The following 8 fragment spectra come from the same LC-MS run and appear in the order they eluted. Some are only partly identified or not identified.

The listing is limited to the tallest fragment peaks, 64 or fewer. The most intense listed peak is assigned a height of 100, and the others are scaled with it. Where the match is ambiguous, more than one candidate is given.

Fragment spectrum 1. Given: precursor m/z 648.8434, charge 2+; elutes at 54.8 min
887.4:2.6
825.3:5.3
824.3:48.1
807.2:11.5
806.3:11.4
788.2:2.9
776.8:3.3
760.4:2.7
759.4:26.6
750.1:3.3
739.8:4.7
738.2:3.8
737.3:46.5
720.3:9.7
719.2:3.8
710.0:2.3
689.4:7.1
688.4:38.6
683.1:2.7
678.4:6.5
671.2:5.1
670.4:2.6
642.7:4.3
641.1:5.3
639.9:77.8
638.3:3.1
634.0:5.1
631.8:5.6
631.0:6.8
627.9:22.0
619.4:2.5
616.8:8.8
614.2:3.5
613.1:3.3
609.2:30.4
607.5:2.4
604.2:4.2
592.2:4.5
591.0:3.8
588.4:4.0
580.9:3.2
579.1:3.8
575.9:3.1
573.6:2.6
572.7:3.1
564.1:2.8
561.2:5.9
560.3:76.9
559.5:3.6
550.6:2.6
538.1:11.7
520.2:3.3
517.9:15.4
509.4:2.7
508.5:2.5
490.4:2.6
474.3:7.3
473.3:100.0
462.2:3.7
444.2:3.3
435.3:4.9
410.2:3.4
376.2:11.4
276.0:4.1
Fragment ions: 376.2 is y1, 410.2 is b3, 473.3 is y2, 474.3 is y2 isotope, 517.9 is y7++, 520.2 is b4-H2O, 538.1 is b4, 560.3 is y3, 561.2 is y3 isotope, 592.2 is b5-NH3, 609.2 is b5, 639.9 is prec-H2O++, 670.4 is y4-H2O, 688.4 is y4, 689.4 is y4 isotope, 719.2 is b6-H2O, 720.3 is b6-NH3, 737.3 is b6, 738.2 is b6 isotope, 759.4 is y5, 760.4 is y5 isotope, 806.3 is b7-H2O, 807.2 is b7-NH3, 824.3 is b7, 825.3 is b7 isotope, 887.4 is y6
First choice: FDFQAQSPK(+229.16) 0.99
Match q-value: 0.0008

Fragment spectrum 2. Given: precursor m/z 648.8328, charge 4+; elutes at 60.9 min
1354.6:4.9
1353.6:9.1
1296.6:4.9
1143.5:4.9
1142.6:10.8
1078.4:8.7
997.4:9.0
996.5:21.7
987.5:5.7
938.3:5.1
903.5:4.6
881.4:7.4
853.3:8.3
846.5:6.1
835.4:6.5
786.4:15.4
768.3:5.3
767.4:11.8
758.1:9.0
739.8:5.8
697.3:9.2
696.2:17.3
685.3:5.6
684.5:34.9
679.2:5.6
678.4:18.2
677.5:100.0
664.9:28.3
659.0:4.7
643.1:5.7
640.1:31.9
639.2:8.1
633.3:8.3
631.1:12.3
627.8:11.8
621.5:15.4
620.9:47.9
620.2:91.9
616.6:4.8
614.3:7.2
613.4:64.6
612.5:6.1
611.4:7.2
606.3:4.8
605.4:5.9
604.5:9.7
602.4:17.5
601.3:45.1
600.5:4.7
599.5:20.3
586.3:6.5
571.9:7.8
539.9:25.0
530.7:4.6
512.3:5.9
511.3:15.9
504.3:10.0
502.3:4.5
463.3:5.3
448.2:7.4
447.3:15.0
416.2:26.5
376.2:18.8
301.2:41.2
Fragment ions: 301.2 is y4++, 376.2 is y1, 416.2 is b2, 447.3 is y2, 504.3 is y3, 511.3 is b3-H2O or b9++, 539.9 is b10++, 571.9 is y10++, 586.3 is b4, 601.3 is y4, 602.4 is y4 isotope, 613.4 is b11++, 620.2 is y11++, 640.1 is b12-H2O++ or y12-H2O++, 677.5 is b13++, 684.5 is y13++, 758.1 is y14++, 786.4 is y6, 835.4 is b7-H2O, 846.5 is b17++, 853.3 is b7, 987.5 is b20-H2O++, 996.5 is b20++, 1078.4 is b10, 1142.6 is y10, 1143.5 is y10 isotope, 1353.6 is b13, 1354.6 is b13 isotope
First choice: (+229.16)-GEP(+15.99)GPP(+15.99)GPAGFAGPP(+15.99)GADGQPGAK(+229.16) 0.65; or something unlisted 0.35

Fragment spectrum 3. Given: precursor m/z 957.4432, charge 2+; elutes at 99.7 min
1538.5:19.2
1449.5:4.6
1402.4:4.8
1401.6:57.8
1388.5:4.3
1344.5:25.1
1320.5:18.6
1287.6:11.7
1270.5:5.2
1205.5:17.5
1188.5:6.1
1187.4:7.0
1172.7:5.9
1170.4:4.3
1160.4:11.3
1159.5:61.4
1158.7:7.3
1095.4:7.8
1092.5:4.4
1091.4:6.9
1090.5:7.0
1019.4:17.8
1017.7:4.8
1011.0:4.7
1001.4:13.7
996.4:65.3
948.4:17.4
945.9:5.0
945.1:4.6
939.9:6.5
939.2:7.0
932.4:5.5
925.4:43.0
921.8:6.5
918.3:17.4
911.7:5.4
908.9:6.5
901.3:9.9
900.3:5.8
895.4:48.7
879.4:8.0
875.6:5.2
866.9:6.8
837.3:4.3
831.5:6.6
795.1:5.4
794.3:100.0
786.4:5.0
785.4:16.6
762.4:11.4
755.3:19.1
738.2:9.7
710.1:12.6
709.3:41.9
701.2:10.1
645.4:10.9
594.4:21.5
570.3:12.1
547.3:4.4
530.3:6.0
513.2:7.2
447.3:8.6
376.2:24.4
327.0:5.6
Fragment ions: 327.0 is b2, 376.2 is y1, 447.3 is y2, 513.2 is b3, 570.3 is b4, 594.4 is y3, 701.2 is y10++, 709.3 is y4, 710.1 is y4 isotope, 738.2 is b6-NH3, 755.3 is b6, 785.4 is y11-H2O++, 794.3 is y11++, 895.4 is y5, 900.3 is b7-H2O, 901.3 is b7-NH3, 918.3 is b7, 948.4 is prec-H2O++, 996.4 is y6, 1001.4 is b8-H2O, 1019.4 is b8, 1159.5 is y7, 1160.4 is y7 isotope, 1187.4 is b9-H2O, 1205.5 is b9, 1270.5 is y8-NH3, 1287.6 is y8, 1320.5 is b10, 1344.5 is y9, 1401.6 is y10, 1402.4 is y10 isotope, 1449.5 is b11-H2O, 1538.5 is b12
First choice: YYWGGQYTWDM(+15.99)AK(+229.16) 0.99
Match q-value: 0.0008

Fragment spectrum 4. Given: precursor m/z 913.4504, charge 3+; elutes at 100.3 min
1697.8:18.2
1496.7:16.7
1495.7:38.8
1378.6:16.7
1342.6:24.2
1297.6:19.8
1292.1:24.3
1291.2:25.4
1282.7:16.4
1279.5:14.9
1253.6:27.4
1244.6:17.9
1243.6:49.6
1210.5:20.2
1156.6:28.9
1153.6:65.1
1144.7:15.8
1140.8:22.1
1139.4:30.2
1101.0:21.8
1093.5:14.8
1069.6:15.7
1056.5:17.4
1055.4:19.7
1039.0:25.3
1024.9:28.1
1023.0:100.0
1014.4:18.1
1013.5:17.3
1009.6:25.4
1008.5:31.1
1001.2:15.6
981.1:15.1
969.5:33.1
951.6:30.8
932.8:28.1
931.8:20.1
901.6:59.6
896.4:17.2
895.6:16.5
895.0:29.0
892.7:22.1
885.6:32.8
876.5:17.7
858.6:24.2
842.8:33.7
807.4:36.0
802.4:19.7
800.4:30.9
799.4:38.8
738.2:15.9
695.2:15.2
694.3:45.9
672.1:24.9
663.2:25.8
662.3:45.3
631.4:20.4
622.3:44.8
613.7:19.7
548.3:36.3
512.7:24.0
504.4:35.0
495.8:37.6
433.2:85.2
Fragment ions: 433.2 is y2, 548.3 is y3, 622.3 is y9++, 662.3 is y4, 663.2 is y4 isotope, 672.1 is y10++, 694.3 is b4, 695.2 is b4 isotope, 799.4 is y5, 807.4 is b5, 896.4 is y6-NH3, 951.6 is b7, 1008.5 is b8, 1009.6 is b8 isotope, 1023.0 is y18++, 1039.0 is b18++, 1139.4 is b9, 1144.7 is b20-H2O++, 1153.6 is b20++, 1156.6 is y8, 1210.5 is b10, 1243.6 is y9, 1244.6 is y9 isotope, 1297.6 is b11, 1342.6 is y10, 1495.7 is b13, 1496.7 is b13 isotope, 1697.8 is b15
First choice: (+229.16)-VSYDLGSGMASVVSN(+0.98)QNHNDGK(+229.16) 0.45; or (+229.16)-VSYDLGSGMASVVSNQ(+0.98)NHNDGK(+229.16) 0.25; or (+229.16)-VSYDLGSGMASVVSNQN(+0.98)HNDGK(+229.16) 0.25

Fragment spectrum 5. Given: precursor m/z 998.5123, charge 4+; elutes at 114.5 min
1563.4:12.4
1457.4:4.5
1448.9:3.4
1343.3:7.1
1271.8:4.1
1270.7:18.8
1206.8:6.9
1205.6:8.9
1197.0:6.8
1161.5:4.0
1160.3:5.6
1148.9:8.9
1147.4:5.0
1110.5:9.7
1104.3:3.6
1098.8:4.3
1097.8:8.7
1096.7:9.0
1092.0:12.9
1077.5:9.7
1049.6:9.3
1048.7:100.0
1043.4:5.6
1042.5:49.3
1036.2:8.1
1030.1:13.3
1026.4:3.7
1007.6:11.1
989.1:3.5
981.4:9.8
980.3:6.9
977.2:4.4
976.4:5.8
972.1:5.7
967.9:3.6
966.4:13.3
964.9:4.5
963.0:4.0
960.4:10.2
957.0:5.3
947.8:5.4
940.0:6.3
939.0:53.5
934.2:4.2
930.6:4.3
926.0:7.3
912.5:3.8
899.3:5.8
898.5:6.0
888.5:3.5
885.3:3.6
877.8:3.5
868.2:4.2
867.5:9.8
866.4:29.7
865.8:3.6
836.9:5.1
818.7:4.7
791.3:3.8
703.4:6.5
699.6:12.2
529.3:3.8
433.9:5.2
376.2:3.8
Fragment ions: 376.2 is y1, 699.6 is y17+++, 703.4 is y4, 836.9 is y13++, 866.4 is b6, 867.5 is b6 isotope, 1042.5 is y26+++, 1048.7 is y17++, 1077.5 is b8, 1110.5 is b18++, 1148.9 is y19++, 1270.7 is y21++, 1457.4 is y24++
First choice: (+229.16)-SPPQNIPNPYLEDTVPINVC(+57.02)GGHSQQQSPTEK(+229.16) as its M+1 isotope 0.70; or (+229.16)-SPPQNIPNPYLEDTVPIN(+0.98)VC(+57.02)GGHSQQQSPTEK(+229.16) 0.15; or something unlisted 0.15

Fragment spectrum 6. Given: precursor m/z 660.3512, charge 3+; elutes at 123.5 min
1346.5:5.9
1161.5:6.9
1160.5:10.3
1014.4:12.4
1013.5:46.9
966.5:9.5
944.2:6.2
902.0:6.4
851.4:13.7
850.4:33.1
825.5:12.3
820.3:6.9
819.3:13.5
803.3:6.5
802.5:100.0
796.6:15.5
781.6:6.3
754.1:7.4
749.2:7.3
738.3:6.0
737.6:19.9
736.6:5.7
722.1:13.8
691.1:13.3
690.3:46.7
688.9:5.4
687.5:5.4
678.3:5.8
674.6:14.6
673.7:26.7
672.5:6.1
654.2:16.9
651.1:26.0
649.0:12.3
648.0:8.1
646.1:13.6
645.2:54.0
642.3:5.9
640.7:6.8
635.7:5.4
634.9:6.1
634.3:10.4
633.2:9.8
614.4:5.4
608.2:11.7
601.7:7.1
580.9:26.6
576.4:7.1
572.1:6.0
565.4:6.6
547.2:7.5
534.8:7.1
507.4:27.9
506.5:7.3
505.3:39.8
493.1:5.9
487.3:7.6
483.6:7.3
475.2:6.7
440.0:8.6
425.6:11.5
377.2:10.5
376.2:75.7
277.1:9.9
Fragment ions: 376.2 is y1, 377.2 is y1 isotope, 425.6 is b6++, 483.6 is y6++, 487.3 is y2-H2O, 505.3 is y2, 507.4 is b7++, 565.4 is y7++, 580.9 is b8++, 633.2 is y3, 645.2 is b9++, 673.7 is b10++, 678.3 is y9++, 690.3 is y4, 691.1 is y4 isotope, 722.1 is y10++, 802.5 is b12++, 819.3 is y5, 820.3 is y5 isotope, 850.4 is b6, 851.4 is b6 isotope, 966.5 is y6, 1013.5 is b7, 1014.4 is b7 isotope, 1160.5 is b8, 1161.5 is b8 isotope, 1346.5 is b10
First choice: (+229.16)-SGYSLLYFEGQEK(+229.16) 0.90
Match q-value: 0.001

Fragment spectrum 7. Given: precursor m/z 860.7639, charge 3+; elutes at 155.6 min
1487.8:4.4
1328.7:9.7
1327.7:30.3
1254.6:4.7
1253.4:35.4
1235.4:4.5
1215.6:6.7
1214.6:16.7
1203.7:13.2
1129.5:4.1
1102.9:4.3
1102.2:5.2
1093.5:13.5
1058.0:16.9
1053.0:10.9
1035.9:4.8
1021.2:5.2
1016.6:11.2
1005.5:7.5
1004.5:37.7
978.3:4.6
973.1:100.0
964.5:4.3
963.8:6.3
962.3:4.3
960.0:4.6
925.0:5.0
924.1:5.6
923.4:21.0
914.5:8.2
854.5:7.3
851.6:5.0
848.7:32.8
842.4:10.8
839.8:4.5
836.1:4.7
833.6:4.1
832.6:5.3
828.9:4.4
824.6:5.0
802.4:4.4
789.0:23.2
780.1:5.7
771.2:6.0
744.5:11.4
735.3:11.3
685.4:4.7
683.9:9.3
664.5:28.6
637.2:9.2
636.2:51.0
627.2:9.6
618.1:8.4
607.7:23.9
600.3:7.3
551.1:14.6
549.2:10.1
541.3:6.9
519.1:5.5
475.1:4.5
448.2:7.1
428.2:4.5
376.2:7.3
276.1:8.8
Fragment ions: 276.1 is y2, 428.2 is b2, 448.2 is y4, 541.3 is b3, 549.2 is y5, 607.7 is b10++, 618.1 is y11-H2O++ or y6-H2O, 627.2 is y11++, 636.2 is y6, 637.2 is y6 isotope, 664.5 is b11++, 683.9 is y12++, 685.4 is b5, 735.3 is y7, 744.5 is b12++, 789.0 is y14++, 832.6 is b6, 914.5 is b15-H2O++, 923.4 is b15++, 973.1 is b16++, 978.3 is y9, 1004.5 is b8, 1005.5 is b8 isotope, 1016.6 is b17++, 1058.0 is b18-H2O++, 1093.5 is y10, 1203.7 is b21++, 1214.6 is b10, 1215.6 is b10 isotope, 1235.4 is y11-H2O, 1253.4 is y11, 1254.6 is y11 isotope, 1327.7 is b11, 1328.7 is b11 isotope, 1487.8 is b12
First choice: (+229.16)-VVISGFGDPLIC(+57.02)DNQ(+0.98)VSTGDTR 0.55; or (+229.16)-VVISGFGDPLIC(+57.02)DN(+0.98)QVSTGDTR 0.40

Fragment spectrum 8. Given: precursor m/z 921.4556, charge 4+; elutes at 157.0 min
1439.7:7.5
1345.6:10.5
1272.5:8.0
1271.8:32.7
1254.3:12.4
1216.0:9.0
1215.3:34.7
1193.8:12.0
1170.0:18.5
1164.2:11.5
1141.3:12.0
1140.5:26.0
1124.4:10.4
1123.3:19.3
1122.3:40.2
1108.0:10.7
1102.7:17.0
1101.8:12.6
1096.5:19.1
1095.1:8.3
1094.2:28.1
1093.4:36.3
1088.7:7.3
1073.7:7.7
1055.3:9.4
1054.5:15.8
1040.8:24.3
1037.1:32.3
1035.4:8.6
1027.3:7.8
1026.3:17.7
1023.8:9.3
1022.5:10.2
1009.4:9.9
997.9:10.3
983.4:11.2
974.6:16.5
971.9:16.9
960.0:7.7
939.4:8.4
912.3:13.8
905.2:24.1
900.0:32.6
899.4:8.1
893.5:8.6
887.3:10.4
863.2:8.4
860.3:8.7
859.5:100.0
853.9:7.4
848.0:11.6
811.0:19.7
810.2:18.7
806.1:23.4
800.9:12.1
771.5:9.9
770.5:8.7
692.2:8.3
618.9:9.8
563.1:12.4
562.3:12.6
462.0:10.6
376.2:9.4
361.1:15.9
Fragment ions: 361.1 is y3, 462.0 is y4, 692.2 is y6, 770.5 is b6, 859.5 is b15++, 974.6 is b8, 983.4 is y17++, 1009.4 is y9-NH3 or y27+++, 1026.3 is y9, 1027.3 is y9 isotope, 1037.1 is b18++, 1093.4 is b19++, 1096.5 is y19++, 1122.3 is b20++, 1140.5 is y10, 1215.3 is b21++, 1271.8 is b22++, 1439.7 is y12
First choice: (+229.16)-GSLVALGFSDGQEARPEEIGWLNGYNETTGER as its M+1 isotope 0.85; or something unlisted 0.15

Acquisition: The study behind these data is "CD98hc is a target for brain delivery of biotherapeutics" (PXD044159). In terms of species, the sample is from Homo sapiens. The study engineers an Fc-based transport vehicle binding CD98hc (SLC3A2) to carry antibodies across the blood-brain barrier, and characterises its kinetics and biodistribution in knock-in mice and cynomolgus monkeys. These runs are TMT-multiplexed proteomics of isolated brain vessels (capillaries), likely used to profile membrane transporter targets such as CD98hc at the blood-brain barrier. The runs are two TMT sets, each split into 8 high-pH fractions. Enzyme used for proteolysis: trypsin. The instrument in this experiment was Orbitrap Fusion; ions were fragmented by CID. Fragment tolerance: 0.5 m/z.